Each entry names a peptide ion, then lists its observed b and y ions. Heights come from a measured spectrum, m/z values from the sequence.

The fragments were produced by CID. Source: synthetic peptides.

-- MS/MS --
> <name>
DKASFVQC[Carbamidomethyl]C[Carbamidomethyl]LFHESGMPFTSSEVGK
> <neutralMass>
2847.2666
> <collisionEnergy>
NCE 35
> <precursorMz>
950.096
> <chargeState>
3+
m/z	I(rel)	label
275.137	1	b5(2+)
303.203	5	y3
303.658	1	y6(2+)
315.166	4	b3
354.182	1	y7(2+)
402.198	2	b4
432.245	3	y4
476.243	4	y9(2+)
519.277	5	y5
549.267	7	b5
570.274	2	y11(2+)
605.273	3	b10(2+)
606.309	12	y6
648.335	17	b6
678.311	2	y13(2+)
707.357	14	y7
746.840	33	y14(2+)
747.337	33	b12(2+)
776.394	11	b7
811.858	36	b13(2+)
820.375	19	y15(2+)
854.425	9	y8
855.374	21	b14(2+)
876.917	13	y16(2+)
883.885	19	b15(2+)
936.424	12	b8
951.478	2	y9
956.932	2	y17(2+)
997.932	3	b17(2+)
1036.947	34	y18(2+)
1071.466	13	b18(2+)
1082.519	10	y10
1096.455	3	b9
1100.977	35	y19(2+)
1121.990	21	b19(2+)
1139.540	25	y11
1150.511	55	y20(2+)
1165.506	10	b20(2+)
1209.539	9	b10
1224.045	43	y21(2+)
1226.572	46	y12
1267.561	85	y22(2+)
1273.543	20	b22(2+)
1303.080	100	y23(2+)
1323.077	12	b23(2+)
1351.588	14	b24(2+)
1355.615	26	y13
1356.608	27	b11
1492.674	9	y14
1493.666	8	b12
1622.709	1	b13
1639.742	2	y15
1709.741	1	b14
1752.826	2	y16
1897.803	1	b16
1912.857	1	y17

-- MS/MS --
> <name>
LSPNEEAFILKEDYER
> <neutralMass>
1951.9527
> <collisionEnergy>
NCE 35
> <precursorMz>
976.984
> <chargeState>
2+
m/z	I(rel)	label
298.176	1	b3
304.162	1	y2
412.219	1	b4
467.225	10	y3
533.282	1	y8(2+)
541.262	2	b5
582.252	5	y4
642.335	1	y10(2+)
670.304	1	b6
686.361	1	b12(2+)
706.856	1	y11(2+)
711.294	11	y5
741.341	1	b7
771.378	3	y12(2+)
825.406	1	b14(2+)
828.399	2	y13(2+)
839.389	16	y6
876.926	100	y14(2+)
888.410	3	b8
920.442	11	y15(2+)
952.473	22	y7
1001.494	3	b9
1065.557	13	y8
1114.578	3	b10
1212.626	12	y9
1242.673	1	b11
1283.663	11	y10
1371.715	2	b12
1412.706	5	y11
1486.742	6	b13
1541.748	1	y12
1649.806	1	b14
1655.791	1	y13
1752.844	1	y14
1778.848	1	b15

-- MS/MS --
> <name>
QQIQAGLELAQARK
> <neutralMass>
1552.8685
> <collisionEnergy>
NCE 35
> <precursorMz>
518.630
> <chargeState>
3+
m/z	I(rel)	label
147.113	1	y1
251.658	1	y4(2+)
257.124	1	b2
287.177	1	y5(2+)
303.214	1	y2
343.719	2	y6(2+)
370.208	2	b3
374.251	1	y3
408.240	3	y7(2+)
464.782	3	y8(2+)
493.293	44	y9(2+)
502.310	2	y4
528.812	53	y10(2+)
573.347	3	y5
592.841	100	y11(2+)
626.326	1	b6
649.383	36	y12(2+)
686.431	1	y6
713.412	1	y13(2+)
739.410	1	b7
815.473	1	y7
868.452	1	b8
928.557	1	y8
1052.573	1	b10

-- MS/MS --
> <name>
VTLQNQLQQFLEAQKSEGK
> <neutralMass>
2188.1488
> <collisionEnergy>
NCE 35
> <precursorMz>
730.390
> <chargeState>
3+
m/z	I(rel)	label
204.134	1	y2
210.608	1	y4(2+)
274.656	1	y5(2+)
314.207	1	b3
333.177	1	y3
374.203	1	y7(2+)
420.209	2	y4
438.725	2	y8(2+)
442.266	4	b4
495.267	2	y9(2+)
548.304	1	y5
556.309	2	b5
568.801	3	y10(2+)
632.830	6	y11(2+)
676.362	2	y6
684.367	2	b6
747.400	2	y7
797.452	1	b7
817.431	17	y14(2+)
874.452	100	y15(2+)
876.442	4	y8
885.481	1	b15(2+)
925.510	1	b8
928.997	1	b16(2+)
989.526	1	y9
1022.029	1	b18(2+)
1045.547	11	y18(2+)
1053.569	1	b9
1136.595	1	y10
1200.637	1	b10
1264.653	1	y11
1313.721	1	b11
1392.712	1	y12
1442.764	1	b12
1513.801	1	b13
1769.954	1	b15